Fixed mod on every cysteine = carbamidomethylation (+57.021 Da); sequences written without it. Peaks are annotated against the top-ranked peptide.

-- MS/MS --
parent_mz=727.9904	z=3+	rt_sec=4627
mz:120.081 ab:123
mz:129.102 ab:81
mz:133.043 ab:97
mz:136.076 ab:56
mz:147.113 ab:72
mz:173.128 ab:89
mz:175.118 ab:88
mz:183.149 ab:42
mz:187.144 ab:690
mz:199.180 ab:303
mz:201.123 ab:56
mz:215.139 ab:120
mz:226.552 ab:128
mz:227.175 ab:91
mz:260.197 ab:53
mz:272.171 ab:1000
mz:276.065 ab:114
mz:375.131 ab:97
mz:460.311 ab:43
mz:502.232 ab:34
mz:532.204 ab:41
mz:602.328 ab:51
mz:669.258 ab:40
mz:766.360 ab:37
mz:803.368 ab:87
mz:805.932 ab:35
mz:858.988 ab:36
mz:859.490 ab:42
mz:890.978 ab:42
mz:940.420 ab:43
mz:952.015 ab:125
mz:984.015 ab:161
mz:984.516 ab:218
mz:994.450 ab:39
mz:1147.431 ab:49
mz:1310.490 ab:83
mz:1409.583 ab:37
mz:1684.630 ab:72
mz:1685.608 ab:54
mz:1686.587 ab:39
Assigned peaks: y1 +R = 175.12 | y2 +P = 272.17 | y7 = 803.37 | y8 +H = 940.42 | b2 +II = 227.18 | b4 +CD = 502.23 | a2 = 199.18 | CDV internal = 375.13 | PFDGD internal = 532.20 | immonium F = 120.08 | immonium C(cam) = 133.04 | immonium Y = 136.08
First choice: IICDVYSDFEHPFDGDPR (90%)
Mods: only the fixed ones; Elemental formula: C97H136N24O32S; Calculated mass: 2180.9473 Da; Error: +0.9 ppm; Share of listed intensity explained: 44%; Cleavages seen: 6 of 17; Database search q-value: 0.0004; Residues whose order the peaks leave open: C3-D4, V5-E10, P12-D16

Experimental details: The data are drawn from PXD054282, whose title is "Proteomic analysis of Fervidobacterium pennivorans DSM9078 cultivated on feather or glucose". Organism of origin: Fervidobacterium pennivorans DSM 9078. Proteolysis was carried out with trypsin. For these measurements the instrument was Orbitrap Exploris 480.